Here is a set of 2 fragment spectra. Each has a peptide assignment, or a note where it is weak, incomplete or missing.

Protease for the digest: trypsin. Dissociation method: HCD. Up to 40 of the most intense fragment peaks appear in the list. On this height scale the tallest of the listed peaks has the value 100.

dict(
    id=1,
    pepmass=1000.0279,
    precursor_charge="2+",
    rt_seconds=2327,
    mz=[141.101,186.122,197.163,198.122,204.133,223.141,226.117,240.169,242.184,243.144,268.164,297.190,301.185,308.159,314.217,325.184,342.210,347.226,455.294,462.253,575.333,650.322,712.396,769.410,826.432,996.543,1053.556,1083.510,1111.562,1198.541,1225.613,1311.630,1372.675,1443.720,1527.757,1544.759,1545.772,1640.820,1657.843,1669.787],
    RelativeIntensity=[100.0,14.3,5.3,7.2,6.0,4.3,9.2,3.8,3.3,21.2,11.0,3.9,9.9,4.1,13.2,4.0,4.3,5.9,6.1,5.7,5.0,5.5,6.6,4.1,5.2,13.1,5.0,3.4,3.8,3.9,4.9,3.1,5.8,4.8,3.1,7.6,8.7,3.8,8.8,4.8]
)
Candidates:
* K(+114.03)VITAFNDGLNHLDSLK: 0.85
Molecular formula: C89H143N23O29
Matched intensity: 28%
Backbone bonds with an ion: 12 of 16
Order not shown by the fragments: K1-V2, G9-L10, S15-K17
Peak assignments: y2-H2O (242.184), y3 (347.226), y4 (462.253), y5 (575.333), y6 (712.396), b13^2 (769.410), y7 (826.432), y9 (996.543), y10 (1111.562), y11 (1225.613), y12 (1372.675), y13 (1443.720), y14-NH3 (1527.757), y14 (1544.759), y14 13C (1545.772), y15-NH3 (1640.820), y15 (1657.843)

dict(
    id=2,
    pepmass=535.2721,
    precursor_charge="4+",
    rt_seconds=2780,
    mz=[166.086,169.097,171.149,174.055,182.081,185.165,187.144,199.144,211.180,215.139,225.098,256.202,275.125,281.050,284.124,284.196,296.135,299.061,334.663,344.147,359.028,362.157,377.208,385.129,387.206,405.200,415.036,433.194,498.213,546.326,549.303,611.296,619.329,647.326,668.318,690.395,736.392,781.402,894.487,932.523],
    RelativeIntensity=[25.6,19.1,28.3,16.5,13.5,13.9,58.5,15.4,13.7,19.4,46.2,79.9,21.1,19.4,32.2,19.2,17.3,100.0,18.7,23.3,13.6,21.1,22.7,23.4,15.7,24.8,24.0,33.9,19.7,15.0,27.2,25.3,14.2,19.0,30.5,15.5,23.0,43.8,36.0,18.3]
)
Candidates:
* LLHSGATDSGETVSIGDVSYK isolated at M+2: 0.40
Peak assignments: y6^2 (334.663), y5 (611.296), y6 (668.318), y7 (781.402)